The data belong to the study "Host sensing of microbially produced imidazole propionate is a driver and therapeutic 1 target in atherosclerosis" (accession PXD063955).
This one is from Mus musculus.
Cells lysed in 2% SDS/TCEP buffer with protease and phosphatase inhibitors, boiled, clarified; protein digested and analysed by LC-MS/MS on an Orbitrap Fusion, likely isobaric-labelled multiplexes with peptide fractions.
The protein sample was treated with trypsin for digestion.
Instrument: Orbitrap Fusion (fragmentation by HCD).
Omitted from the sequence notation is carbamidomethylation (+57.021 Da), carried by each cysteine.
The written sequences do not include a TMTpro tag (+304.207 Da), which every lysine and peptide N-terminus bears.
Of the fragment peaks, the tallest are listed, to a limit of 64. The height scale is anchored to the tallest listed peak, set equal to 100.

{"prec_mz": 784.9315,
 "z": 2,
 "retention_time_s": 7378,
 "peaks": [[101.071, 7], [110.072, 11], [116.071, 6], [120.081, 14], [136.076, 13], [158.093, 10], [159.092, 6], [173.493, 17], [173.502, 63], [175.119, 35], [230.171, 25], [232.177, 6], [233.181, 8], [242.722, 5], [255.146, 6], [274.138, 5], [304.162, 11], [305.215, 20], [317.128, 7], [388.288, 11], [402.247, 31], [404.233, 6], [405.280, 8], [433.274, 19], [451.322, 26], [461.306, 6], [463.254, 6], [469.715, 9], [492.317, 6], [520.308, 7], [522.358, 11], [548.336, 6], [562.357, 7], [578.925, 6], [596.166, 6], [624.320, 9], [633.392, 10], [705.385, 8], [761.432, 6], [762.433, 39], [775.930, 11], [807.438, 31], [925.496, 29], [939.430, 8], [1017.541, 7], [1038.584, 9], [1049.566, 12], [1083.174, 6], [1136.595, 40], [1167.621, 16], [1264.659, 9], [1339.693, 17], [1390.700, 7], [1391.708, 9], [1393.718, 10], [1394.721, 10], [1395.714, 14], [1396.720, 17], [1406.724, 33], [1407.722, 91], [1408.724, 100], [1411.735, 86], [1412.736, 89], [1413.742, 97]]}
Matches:
1) QSLEYLEQVR	99%
Formula: C63[13C]7H114N16[15N]2O22
Calculated monoisotopic mass: 1567.8531 Da
Precursor mass error: -2.9 ppm
Share of listed intensity explained: 27%
Bonds covered: 8 of 9
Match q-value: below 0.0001
Source protein: GTP-binding protein 4 (Gtpbp4, Q99ME9)
Protein positions: 146-155
Taxon: Mus musculus
Order taken from the database: Q8-V9
What each peak is: y1 = 175.119 | y3 = 402.247 | y6 = 807.438 | y8 = 1049.566 | y9 = 1136.595 | b1 = 433.274 | b2 = 520.308 | b3 = 633.392 | b4 = 762.433 | b5 = 925.496 | b6 = 1038.584 | b7 = 1167.621 | y1-17 = 158.093 | a1 = 405.280 | prec-18(2+) = 775.930 | imm(Q) = 101.071 | imm(Y) = 136.076 | cleaved tag = 305.215